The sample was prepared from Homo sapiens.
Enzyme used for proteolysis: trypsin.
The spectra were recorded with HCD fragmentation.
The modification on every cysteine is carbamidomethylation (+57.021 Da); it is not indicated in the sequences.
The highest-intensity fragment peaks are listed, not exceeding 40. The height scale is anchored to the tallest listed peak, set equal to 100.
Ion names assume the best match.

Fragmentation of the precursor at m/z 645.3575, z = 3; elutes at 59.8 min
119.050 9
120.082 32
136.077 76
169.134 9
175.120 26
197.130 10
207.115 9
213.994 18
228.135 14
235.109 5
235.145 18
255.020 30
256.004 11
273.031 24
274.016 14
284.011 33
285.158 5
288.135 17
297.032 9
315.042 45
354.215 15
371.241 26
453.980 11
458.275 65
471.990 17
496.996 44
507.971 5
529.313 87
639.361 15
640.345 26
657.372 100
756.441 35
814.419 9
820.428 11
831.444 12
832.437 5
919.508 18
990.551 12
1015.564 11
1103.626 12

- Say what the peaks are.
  {"657.372": "y_6", "529.313": "y_5", "136.077": "immonium Y", "458.275": "y_4", "756.441": "y_7", "120.082": "immonium F", "371.241": "y_3", "640.345": "y_6-NH3", "175.120": "y_1", "919.508": "y_8", "288.135": "b_3-H2O", "354.215": "y_3-NH3", "639.361": "parent-H2O³⁺", "228.135": "int(VQ)", "831.444": "b_8", "1103.626": "y_10", "990.551": "y_9", "1015.564": "b_10", "197.130": "int(PV)", "169.134": "int(PV-CO)", "207.115": "int(SF-CO)", "814.419": "b_8-NH3", "235.109": "int(SF)", "285.158": "int(NAV)"}

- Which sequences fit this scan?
  ASFLQNAVLAYVQASPVR
Confidence: 99%

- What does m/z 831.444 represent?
  The ion at m/z 831.444 is b_8, corresponding to the first 8 residues (ASFLQNAV), charge 1+.

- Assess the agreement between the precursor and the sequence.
  Theoretical m/z 645.3547; mass error +4.4 ppm.

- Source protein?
  Leucine-rich repeat-containing protein 45 (LRRC45, Q96CN5), residues 647 to 664.